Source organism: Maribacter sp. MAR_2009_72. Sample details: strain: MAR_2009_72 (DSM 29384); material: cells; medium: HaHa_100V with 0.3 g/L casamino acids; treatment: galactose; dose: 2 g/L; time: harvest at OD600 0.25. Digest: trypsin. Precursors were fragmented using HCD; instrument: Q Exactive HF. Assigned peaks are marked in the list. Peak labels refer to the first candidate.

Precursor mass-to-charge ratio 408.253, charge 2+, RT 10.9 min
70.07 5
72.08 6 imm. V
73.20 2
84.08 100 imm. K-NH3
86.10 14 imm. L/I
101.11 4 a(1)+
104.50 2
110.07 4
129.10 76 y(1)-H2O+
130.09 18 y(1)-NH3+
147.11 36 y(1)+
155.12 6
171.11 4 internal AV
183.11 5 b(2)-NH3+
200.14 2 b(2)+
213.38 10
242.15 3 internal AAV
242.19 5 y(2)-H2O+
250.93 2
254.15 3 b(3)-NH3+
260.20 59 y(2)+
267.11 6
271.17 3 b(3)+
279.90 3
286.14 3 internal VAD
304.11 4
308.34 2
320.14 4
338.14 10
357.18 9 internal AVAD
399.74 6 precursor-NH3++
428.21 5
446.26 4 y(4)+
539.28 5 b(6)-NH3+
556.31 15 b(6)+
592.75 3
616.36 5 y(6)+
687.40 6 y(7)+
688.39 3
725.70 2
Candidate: KAAVADIK
Estimated confidence: 99%
Explained intensity: 84%